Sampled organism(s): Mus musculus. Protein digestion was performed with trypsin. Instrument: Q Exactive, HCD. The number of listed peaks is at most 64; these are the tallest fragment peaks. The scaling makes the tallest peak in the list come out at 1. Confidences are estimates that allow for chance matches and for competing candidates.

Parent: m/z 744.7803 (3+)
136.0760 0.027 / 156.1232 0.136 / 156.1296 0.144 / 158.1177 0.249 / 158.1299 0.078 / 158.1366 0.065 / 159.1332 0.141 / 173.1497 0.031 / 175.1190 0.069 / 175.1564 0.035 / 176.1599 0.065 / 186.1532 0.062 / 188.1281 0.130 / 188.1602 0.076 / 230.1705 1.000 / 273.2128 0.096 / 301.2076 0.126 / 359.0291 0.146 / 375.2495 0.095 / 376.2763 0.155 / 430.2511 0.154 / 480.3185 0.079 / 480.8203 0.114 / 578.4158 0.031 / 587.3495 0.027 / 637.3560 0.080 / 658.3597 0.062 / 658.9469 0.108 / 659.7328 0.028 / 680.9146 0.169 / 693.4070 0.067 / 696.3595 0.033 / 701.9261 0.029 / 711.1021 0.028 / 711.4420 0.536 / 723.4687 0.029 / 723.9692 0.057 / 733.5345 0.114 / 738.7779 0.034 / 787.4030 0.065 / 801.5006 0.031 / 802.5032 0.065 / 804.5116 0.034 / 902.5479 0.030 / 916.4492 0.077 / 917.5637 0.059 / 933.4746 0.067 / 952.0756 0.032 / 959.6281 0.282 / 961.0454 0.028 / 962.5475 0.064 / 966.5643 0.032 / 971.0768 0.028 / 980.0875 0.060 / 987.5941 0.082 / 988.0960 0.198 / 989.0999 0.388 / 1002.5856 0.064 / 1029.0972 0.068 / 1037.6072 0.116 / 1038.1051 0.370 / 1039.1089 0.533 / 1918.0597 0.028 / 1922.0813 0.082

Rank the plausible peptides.
(tmt)-AEK(succ)EEK(tmt)PEK(tmt)K(tmt)
ID confidence: strong

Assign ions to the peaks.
[(230.1705, "whole tag"), (273.2128, "a1"), (301.2076, "b1"), (376.2763, "y1"), (430.2511, "b2"), (480.3185, "y4(2+)"), (637.3560, "b6(2+)"), (658.3597, "b3"), (658.9469, "y5(2+)"), (723.4687, "y6(2+)"), (733.5345, "y2"), (738.7779, "parent-H2O(3+)"), (787.4030, "b4"), (916.4492, "b5"), (959.6281, "y4"), (966.5643, "y9(2+)")]